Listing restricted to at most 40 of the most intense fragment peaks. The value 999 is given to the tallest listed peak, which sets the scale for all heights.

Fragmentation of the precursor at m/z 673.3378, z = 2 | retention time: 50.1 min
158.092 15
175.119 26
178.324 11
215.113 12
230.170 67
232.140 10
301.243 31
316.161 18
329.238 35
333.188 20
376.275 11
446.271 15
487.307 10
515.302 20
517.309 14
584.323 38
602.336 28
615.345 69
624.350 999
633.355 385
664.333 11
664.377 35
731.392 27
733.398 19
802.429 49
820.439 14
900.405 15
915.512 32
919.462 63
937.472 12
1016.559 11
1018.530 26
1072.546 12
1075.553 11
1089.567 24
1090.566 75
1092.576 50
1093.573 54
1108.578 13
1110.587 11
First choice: (tmt)-VGES(ph)FALTGR - high, 99%
Modified residues: a TMT 6/10/11-plex tag on the N-terminus and phosphorylation on S4
Molecular formula: C53[13C]4H94N14[15N]O20P
Mass error: -2.3 ppm
Matched intensity: 66%
Cleavages seen: 8 of 9
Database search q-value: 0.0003
Taxon: Mus musculus
Precursor neutral mass: 1344.661 Da
Order not shown by the fragments: G2-E3
Interpreted peaks: 175.12 -> y1, 232.14 -> y2, 333.19 -> y3, 446.27 -> y4, 517.31 -> y5, 664.38 -> y6, 329.24 -> b1, 515.30 -> b3, 900.41 -> b6, 158.09 -> y1-NH3, 215.11 -> y2-NH3, 316.16 -> y3-NH3, 733.40 -> y7-H3PO4, 919.46 -> y9-H3PO4, 584.32 -> b4-H3PO4, 731.39 -> b5-H3PO4, 802.43 -> b6-H3PO4, 915.51 -> b7-H3PO4, 1016.56 -> b8-H3PO4, 301.24 -> a1, 487.31 -> a3, 624.35 -> p-H3PO4²⁺, 664.33 -> p-H2O²⁺, 230.17 -> whole tag

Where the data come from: Taxon: Mus musculus. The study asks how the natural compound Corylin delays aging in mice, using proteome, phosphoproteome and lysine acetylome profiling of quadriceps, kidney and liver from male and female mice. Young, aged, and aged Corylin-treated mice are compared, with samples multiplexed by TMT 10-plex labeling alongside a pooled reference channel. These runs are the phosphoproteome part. Digested with trypsin. Data acquired on Orbitrap Fusion Lumos.